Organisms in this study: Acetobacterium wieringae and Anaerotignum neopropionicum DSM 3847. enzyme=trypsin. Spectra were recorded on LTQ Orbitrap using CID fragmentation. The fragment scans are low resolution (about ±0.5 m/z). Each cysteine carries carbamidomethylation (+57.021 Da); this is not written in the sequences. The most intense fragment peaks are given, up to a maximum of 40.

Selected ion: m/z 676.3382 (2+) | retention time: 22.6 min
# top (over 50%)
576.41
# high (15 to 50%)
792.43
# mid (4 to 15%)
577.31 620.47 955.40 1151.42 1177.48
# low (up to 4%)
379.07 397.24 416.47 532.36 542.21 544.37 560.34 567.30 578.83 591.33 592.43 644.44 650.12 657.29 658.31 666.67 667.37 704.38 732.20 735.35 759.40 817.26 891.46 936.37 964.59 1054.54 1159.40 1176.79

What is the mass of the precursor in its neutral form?
Multiplying (m/z − 1.00728) by 2 gives a neutral mass of 1350.662 Da.

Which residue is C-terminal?
Arginine, i.e. R.

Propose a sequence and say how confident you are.
SLPVYGDGM[Oxidation]QIR, 0.99

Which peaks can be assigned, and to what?
y10++	576.41
y7	792.43
y8	955.40
b11	1177.48
y10	1151.42
y5	620.47
b5	560.34
y6	735.35
b5-H2O	542.21
precursor-H2O++	667.37
y10-H2O++	567.30

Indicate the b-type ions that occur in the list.
b5 and b11.

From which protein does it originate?
dTDP-glucose 4,6-dehydratase (rffG_2, A0A1F2PFI5, Acetobacterium wieringae), residues 218 to 229; the same sequence is also encoded elsewhere (other genes: 1).